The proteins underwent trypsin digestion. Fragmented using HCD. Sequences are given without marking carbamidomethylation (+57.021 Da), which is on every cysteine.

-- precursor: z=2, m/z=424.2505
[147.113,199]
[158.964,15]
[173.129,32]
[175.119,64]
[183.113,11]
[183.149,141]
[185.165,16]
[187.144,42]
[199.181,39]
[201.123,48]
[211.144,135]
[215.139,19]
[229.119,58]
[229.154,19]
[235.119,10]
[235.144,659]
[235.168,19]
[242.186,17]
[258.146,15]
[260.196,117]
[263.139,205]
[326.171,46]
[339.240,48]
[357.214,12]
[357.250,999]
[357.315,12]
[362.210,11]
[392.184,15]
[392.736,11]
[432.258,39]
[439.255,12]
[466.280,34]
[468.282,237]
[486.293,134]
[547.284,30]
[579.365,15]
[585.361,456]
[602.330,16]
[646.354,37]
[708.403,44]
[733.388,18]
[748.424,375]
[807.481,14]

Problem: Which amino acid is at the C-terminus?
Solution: Lysine, symbol K.

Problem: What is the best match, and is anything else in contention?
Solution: VYVEPLK (prob. 99%)

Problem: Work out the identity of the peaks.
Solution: y3 (357.250) | a2 (235.144) | y5 (585.361) | y6 (748.424) | y4-H2O (468.282) | b2 (263.139) | y1 (147.113) | PL-CO internal (183.149) | PL internal (211.144) | y4 (486.293) | y2 (260.196) | VE internal (229.119) | y3-H2O (339.240) | VEP internal (326.171) | y2-H2O (242.186) | YVE internal (392.184) | VEPL internal (439.255) | b3 (362.210)
Looks chimeric with: LSVDSGLR, 2+, precursor 423.74. Ions: y1 (175.119) | b2 (201.123) | y4 (432.258) | y5 (547.284) | y6 (646.354) | y7 (733.388)